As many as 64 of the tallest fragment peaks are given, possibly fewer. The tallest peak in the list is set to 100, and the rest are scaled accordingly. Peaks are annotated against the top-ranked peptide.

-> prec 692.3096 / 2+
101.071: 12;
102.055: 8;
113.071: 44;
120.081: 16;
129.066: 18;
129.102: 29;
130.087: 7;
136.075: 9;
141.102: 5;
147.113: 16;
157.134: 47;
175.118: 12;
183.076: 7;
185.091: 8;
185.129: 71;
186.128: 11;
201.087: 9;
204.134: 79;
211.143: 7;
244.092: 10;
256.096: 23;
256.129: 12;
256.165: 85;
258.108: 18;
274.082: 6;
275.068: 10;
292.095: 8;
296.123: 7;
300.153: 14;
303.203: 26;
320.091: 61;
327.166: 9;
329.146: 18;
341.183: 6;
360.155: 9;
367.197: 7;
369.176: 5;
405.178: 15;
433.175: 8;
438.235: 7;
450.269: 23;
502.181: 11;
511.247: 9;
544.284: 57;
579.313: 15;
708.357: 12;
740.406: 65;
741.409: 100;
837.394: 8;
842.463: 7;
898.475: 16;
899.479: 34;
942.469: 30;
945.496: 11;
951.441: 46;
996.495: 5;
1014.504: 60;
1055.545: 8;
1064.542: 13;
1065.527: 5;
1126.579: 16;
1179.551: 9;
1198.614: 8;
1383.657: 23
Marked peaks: {"102.06": "Imm-E", "120.08": "Imm-F", "129.10": "y1-H2O", "130.09": "y1-NH3", "147.11": "y1", "204.13": "y2", "292.10": "a2", "303.20": "y3", "320.09": "b2", "369.18": "b3-CH4SO", "405.18": "a3", "433.18": "b3", "450.27": "y4", "502.18": "int. NEEE", "579.31": "y5", "708.36": "y6", "837.39": "y7", "951.44": "y8", "1179.55": "y10"}
ID: [Carbamidomethyl]-M[Oxidation]DINEEEFVGK - 90%
Molecular formula: C58H90N14O23S
Precursor error: +1.6 ppm
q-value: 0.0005
Neutral mass: 1382.605 Da

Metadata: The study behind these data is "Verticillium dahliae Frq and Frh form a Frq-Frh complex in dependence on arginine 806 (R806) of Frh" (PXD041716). The sample was taken from Verticillium dahliae JR2. Experimental condition: strain: JR2; material: mycelium; medium: simulated xylem medium; time: 2 days; extract: GFP pull-down eluate. Digestion of the proteins employed trypsin. Run on Q Exactive HF. Peaks come from MaxQuant's processed lists, in which most multiply charged fragments are given as 1+.